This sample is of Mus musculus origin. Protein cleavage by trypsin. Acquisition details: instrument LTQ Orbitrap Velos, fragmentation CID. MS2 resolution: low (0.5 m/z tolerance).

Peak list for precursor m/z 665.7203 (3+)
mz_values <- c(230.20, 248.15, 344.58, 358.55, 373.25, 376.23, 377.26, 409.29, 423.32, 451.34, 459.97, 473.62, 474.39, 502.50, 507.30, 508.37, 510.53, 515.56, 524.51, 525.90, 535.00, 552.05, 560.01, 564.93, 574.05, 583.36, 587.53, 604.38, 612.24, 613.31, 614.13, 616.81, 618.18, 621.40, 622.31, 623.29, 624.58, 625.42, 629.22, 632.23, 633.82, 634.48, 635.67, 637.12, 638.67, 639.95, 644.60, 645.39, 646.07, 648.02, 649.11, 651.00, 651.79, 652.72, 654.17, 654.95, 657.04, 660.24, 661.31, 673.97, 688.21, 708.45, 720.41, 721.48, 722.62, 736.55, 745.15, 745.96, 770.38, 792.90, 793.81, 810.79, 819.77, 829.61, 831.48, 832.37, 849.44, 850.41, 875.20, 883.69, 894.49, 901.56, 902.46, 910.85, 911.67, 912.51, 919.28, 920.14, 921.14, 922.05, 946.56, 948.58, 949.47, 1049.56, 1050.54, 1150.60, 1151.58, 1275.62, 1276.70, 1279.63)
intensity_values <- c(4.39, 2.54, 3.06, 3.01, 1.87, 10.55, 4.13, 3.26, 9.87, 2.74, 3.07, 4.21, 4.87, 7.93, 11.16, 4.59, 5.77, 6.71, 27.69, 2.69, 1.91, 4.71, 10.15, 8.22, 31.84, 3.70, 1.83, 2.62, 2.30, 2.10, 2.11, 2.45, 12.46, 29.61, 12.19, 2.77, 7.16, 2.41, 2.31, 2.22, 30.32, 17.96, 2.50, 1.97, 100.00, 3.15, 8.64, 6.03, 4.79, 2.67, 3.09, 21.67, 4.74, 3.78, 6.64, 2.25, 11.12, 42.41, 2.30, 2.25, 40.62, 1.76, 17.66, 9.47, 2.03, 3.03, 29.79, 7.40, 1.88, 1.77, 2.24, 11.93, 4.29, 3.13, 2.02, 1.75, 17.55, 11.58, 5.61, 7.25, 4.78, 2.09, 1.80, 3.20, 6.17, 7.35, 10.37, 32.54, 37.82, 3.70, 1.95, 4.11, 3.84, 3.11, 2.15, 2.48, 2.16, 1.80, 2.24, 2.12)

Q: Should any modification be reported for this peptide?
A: Yes. Modification(s): a TMT 6/10/11-plex tag on the N-terminus, a TMT 6/10/11-plex tag on K1 and a TMT 6/10/11-plex tag on K11.

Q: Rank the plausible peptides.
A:
1. (+229.16)-K(+229.16)EETTVEVNMK(+229.16), probability 99%

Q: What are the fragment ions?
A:
376.23  y1+
507.30  y2+
621.40  y3+
720.41  y4+
849.44  y5+
948.58  y6+
1049.56  y7+
1150.60  y8+
1279.63  y9+
423.32  b3++
946.56  b4+
524.51  b5++
574.05  b6++
1275.62  b7+
638.67  b7++
688.21  b8++
745.15  b9++
810.79  b10++
831.48  y5-H2O+
564.93  b6-H2O++
508.37  y2+ iso1
622.31  y3+ iso1
721.48  y4+ iso1
850.41  y5+ iso1
1050.54  y7+ iso1
1151.58  y8+ iso1

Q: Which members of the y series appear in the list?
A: y1, y2, y3, y4, y5, y6, y7, y8 and y9.